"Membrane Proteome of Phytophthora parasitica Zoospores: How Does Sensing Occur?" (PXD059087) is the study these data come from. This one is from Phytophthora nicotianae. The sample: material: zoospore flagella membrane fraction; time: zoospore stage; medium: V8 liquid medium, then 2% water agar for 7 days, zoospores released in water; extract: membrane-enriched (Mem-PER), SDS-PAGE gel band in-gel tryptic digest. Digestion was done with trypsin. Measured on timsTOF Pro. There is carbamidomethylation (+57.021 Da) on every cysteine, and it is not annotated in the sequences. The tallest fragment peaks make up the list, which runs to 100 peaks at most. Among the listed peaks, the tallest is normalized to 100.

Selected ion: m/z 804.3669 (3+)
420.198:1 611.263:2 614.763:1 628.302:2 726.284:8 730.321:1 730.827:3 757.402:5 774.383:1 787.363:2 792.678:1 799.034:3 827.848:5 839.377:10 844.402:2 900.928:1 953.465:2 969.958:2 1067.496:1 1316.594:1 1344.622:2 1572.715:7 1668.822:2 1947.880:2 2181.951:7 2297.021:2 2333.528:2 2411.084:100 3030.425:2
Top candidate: TKPFPWPESNCDLLDFECR (good, 90%)
Modified residues: only the fixed ones
Theoretical neutral mass: 2410.0722 Da
Intensity explained: 83%
Backbone bonds with an ion: 8 of 18
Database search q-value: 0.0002
Measured neutral mass: 2410.079 Da
Residues whose order the peaks leave open: T1-K2, P3-W6, P7-C11, E17-R19
Identified fragments:
* 611.26 = y4
* 726.28 = y5
* 730.32 = b12 2+
* 757.40 = b6
* 827.85 = y13 2+
* 839.38 = y6
* 900.93 = b15 2+
* 1067.50 = y8
* 1344.62 = b11
* 1572.72 = b13
* 1947.88 = b16
* 2181.95 = y17
* 2411.08 = p